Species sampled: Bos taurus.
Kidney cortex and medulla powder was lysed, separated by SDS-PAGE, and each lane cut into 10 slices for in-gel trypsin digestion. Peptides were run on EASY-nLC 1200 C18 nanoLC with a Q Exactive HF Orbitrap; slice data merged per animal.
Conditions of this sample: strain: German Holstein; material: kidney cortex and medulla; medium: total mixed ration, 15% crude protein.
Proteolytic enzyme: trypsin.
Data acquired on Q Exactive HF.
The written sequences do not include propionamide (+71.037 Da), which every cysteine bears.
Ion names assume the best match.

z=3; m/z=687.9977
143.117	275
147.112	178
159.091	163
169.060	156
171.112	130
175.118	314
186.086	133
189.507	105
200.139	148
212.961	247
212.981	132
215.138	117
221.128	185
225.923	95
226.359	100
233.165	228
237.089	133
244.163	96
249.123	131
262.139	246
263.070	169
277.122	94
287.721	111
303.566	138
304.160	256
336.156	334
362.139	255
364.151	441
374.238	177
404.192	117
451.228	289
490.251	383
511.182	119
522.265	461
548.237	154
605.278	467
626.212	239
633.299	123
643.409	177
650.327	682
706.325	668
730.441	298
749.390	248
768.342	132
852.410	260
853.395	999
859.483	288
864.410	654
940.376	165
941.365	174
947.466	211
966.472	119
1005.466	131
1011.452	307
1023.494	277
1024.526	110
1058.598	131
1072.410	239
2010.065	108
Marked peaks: 147.11: y1 +K, 262.14: y2 +D, 490.25: y4 +DI, 605.28: y5 +N[Deamidated], 706.33: y6 +T, 853.40: y7 +F, 966.47: y8 +I, 1023.49: y9 +G, 186.09: b2 +AN, 548.24: b5 +NTF, 768.34: b7 +YG, 169.06: b2-NH3, 364.15: internal-FTN[Deamidated]
Candidate: ANNTFYGLSAGIFTN[Deamidated]DIDK
ID confidence: 99%
Elemental formula: C92H136N22O32 | Theoretical neutral mass: 2060.9691 Da | Matched intensity: 31% | Bond coverage: 11 of 18 | Measured neutral mass: 2060.971 Da | Order not fixed by the main ion series: A1-N2, N3-F5, Y6-G7, L8-A10, D16-I17